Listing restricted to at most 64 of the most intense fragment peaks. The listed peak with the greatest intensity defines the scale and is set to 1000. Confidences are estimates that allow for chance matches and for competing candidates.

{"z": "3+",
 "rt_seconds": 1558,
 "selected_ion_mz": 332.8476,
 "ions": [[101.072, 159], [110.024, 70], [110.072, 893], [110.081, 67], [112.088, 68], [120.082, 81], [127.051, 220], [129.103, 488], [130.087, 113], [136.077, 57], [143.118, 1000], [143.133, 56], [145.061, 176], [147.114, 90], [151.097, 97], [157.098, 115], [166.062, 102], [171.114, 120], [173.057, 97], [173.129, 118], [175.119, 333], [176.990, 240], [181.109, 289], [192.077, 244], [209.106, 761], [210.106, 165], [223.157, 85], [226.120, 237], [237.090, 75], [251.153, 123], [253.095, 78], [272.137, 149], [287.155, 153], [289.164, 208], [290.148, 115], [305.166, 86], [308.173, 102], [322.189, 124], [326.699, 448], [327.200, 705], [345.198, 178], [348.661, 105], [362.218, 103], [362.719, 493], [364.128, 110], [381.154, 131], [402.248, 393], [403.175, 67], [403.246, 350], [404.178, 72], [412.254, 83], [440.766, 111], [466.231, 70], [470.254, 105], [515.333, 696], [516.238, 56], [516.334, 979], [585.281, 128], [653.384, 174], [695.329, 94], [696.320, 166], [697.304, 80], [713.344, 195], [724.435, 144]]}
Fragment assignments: 147.114 -> y1, 470.254 -> y3, 585.281 -> y4, 713.344 -> y5, 171.114 -> b2, 412.254 -> b4, 129.103 -> y1-H2O, 130.087 -> y1-NH3, 695.329 -> y5-H2O, 696.320 -> y5-NH3, 348.661 -> y5-NH3²⁺, 143.118 -> a2, 381.154 -> QDH internal, 101.072 -> imm Q, 110.072 -> imm H
Potential peptides:
- IGLQDHWK	0.98
Modified residues: none | Chemical formula: C46H69N13O12 | Mass error: +2.1 ppm | Bond coverage: 5 of 7 | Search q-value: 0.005 | Protein: UPF0744 protein YSC83 (YSC83, P32792) | Protein's organism: Saccharomyces cerevisiae | Measured neutral mass: 995.521 Da

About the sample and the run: The sample material stems from Saccharomyces cerevisiae. Recorded for this sample: material: mitochondria; genotype: fmp40 deletion; method: Orbitrap Exploris 480, DDA positive mode. Cleaved with trypsin. Fragmentation: HCD.